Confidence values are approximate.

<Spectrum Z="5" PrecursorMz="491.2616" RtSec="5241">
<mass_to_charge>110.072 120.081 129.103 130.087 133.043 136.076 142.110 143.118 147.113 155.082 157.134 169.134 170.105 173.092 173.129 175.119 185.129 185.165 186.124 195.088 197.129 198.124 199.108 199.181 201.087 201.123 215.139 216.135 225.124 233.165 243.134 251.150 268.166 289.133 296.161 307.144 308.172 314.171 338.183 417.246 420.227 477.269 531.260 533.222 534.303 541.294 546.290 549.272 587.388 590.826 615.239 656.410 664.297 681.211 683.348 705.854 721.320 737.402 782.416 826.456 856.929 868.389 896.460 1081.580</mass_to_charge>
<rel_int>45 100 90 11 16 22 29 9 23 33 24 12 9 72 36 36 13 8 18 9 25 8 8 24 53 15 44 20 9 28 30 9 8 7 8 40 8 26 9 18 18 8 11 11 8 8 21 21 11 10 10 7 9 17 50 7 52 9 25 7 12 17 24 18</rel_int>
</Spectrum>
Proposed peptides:
1. AELEALLSSKDDVGKNVHELER (firm, 99%)
Modifications: none
Elemental formula: C104H174N30O38
Calculated monoisotopic mass: 2451.2605 Da
Precursor error: +4.5 ppm
Intensity explained: 31%
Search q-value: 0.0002
Source protein: Myosin-14 (Myh14, Q6URW6)
Organism: Mus musculus
Measured neutral mass: 2451.272 Da
Assigned peaks:
175.119 → y1
417.246 → y3
546.290 → y4
683.348 → y5
782.416 → y6
896.460 → y7
1081.580 → y9
541.294 → y9++
590.826 → y10++
705.854 → y12++
856.929 → y15++
201.087 → b2
314.171 → b3
296.161 → b3-H2O
173.092 → a2
110.072 → H immonium

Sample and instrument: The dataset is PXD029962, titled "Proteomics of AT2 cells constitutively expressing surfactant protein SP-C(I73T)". Biological source: Mus musculus. Sample conditions: strain: C57BL/6J; material: isolated lung alveolar type 2 cells; genotype: Sftpc I73T knock-in with Emc3 deletion in AT2 cells (I73T/CreERT;Emc3 flox/flox). Digestion: trypsin. Spectra were acquired by HCD fragmentation; the instrument was Q Exactive HF.